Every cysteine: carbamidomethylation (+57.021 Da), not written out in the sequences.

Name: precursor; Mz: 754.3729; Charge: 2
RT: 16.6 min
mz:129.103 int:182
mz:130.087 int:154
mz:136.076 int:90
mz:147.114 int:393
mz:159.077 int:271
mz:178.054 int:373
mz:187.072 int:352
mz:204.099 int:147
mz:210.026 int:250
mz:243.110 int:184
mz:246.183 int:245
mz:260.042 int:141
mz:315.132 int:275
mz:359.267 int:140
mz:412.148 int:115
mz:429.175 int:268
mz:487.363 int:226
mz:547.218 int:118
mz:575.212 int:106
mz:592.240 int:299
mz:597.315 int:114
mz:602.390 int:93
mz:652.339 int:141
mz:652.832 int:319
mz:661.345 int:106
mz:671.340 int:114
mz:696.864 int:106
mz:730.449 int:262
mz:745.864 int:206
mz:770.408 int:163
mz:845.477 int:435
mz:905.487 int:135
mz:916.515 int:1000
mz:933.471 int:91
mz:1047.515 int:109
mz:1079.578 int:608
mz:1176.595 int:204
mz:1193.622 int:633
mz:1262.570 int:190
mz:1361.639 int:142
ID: DAQNYADQDKLVK
Reliability: almost certain
Close rivals: n/a
Mods: none
Chemical formula: C64H102N18O24
Precursor mass error: -0.1 ppm
Bond coverage: 12 of 12
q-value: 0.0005
Protein match: Chaperone protein DnaK (hsp70, Q1Q6N6)
Organism: Kuenenia stuttgartiensis
Observed mass: 1506.731 Da
Order taken from the database: none
Ion assignments: 129.103 y1-H2O, 130.087 y1-NH3, 136.076 imm. Y, 147.114 y1, 159.077 a2, 187.072 b2, 243.110 QN internal, 246.183 y2, 315.132 b3, 359.267 y3, 412.148 b4-NH3, 429.175 b4, 487.363 y4, 575.212 b5-NH3, 592.240 b5, 597.315 y10^2, 602.390 y5, 652.339 y11-H2O^2, 652.832 y11-NH3^2, 661.345 y11^2, 696.864 y12^2, 730.449 y6, 745.864 prec-NH3^2, 845.477 y7, 916.515 y8, 1079.578 y9, 1176.595 y10-NH3, 1193.622 y10, 1262.570 b11, 1361.639 b12

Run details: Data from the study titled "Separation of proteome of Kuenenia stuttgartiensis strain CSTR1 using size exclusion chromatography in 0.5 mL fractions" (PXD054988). Sample: Candidatus Kuenenia stuttgartensis. Recorded for this sample: run type: fraction series; strain: CSTR1; material: cell extract; extract: size exclusion fraction F17 (0.5 mL); fraction: F17. Cleavage enzyme: trypsin. Spectra were acquired by HCD fragmentation; the instrument was Orbitrap Fusion.